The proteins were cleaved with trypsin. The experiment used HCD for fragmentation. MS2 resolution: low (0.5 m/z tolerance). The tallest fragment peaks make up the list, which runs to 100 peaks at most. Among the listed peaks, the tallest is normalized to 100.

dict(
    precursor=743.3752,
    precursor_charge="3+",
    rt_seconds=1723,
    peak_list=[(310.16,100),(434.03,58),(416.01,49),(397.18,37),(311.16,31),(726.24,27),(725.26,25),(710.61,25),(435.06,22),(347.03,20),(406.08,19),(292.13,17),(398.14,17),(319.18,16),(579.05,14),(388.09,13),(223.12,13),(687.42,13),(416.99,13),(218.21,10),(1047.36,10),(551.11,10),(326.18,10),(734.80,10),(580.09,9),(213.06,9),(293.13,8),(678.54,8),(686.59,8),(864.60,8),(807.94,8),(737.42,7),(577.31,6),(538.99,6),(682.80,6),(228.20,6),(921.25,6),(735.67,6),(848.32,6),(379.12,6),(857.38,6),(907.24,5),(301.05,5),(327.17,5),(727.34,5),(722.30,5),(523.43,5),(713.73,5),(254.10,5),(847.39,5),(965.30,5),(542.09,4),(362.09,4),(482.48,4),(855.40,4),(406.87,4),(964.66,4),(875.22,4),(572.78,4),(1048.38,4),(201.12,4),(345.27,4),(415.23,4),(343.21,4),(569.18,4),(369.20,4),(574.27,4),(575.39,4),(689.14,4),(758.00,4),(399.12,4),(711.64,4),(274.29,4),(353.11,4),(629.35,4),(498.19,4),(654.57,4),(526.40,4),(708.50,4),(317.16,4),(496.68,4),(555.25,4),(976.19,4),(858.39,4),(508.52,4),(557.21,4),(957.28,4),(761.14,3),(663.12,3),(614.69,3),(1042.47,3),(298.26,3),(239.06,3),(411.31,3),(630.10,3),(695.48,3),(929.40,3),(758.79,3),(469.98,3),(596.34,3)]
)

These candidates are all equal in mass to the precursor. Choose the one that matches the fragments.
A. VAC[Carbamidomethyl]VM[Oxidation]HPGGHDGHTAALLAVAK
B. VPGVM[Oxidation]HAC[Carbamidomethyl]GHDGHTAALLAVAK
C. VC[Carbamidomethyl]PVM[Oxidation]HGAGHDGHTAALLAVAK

B (VPGVM[Oxidation]HAC[Carbamidomethyl]GHDGHTAALLAVAK). Match counts for b and y ions: 17 for A, 19 for B and 15 for C.

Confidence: 0.98
Fragment ions: 218.21 = y_2, 254.10 = b_3, 317.16 = y_3, 319.18 = b_6^2+, 388.09 = y_4, 708.50 = b_7, 710.61 = y_21^3+